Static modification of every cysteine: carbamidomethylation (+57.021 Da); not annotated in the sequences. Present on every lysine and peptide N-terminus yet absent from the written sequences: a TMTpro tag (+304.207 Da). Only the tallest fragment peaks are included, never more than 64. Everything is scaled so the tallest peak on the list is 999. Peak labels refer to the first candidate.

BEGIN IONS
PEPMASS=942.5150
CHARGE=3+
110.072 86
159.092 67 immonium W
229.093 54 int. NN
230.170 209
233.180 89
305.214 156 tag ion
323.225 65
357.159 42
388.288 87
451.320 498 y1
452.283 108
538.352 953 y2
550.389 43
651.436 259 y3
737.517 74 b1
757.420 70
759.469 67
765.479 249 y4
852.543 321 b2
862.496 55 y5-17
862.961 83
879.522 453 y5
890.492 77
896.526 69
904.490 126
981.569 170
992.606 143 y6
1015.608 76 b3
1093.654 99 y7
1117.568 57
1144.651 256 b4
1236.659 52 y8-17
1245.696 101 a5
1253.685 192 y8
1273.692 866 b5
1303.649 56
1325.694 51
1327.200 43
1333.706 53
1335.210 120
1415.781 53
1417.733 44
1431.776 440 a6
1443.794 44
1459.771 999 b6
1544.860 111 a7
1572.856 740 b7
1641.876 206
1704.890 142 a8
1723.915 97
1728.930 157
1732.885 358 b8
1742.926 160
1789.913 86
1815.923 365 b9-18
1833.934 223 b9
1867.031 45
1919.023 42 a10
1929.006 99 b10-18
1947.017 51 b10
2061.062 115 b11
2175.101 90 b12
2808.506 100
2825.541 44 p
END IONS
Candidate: KDYEEWICTINNISK (secure)
PTMs: only the fixed ones | Formula: C108[13C]21H204N24[15N]6O37S | Explained intensity: 76% | Bonds covered: 14 of 14

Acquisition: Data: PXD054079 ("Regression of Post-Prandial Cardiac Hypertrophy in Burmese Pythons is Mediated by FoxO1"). Derived from Python bivittatus. Recorded for this sample: material: heart ventricle tissue; mixed: pooled feeding timepoints (TMT multiplex). Proteolysis was carried out with trypsin. Data were collected on Q Exactive HF-X. Fragment m/z values are singly charged equivalents where a charge could be assigned, and as recorded otherwise.